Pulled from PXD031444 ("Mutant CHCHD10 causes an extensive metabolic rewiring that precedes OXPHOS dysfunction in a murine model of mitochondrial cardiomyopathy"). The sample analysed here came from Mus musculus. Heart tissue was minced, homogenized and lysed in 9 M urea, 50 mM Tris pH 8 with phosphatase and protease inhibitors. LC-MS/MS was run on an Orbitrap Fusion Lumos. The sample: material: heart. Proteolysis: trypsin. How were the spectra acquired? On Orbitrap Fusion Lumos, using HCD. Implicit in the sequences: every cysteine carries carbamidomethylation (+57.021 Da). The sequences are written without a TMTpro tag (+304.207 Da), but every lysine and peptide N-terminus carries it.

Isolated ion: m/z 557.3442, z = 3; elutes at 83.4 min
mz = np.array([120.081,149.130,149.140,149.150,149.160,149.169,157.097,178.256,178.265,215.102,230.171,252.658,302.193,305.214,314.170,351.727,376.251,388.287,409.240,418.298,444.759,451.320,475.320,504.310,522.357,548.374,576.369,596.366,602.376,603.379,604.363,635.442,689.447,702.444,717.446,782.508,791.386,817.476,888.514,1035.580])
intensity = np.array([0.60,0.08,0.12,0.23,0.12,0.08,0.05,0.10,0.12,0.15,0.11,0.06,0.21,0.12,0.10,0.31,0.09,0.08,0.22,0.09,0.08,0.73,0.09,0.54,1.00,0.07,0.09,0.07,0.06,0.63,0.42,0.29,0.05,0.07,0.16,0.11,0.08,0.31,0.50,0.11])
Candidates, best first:
- AQVVDAFLAK: 0.99
Modifications: only the fixed ones
Chemical formula: C65[13C]14H130N14[15N]4O20
Cleavages seen: 9 of 9
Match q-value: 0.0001
Source protein: Conserved oligomeric Golgi complex subunit 6 (Cog6, Q8R3I3)
Protein positions: 150-159
Stretches of unproven order: none
Interpreted peaks: 120.081 = imm(F), 215.102 = int VD, 305.214 = cleaved tag, 314.170 = int VVD, 376.251 = b1, 451.320 = y1, 504.310 = b2, 522.357 = y2, 603.379 = b3, 635.442 = y3, 702.444 = b4, 782.508 = y4, 817.476 = b5, 888.514 = b6, 1035.580 = b7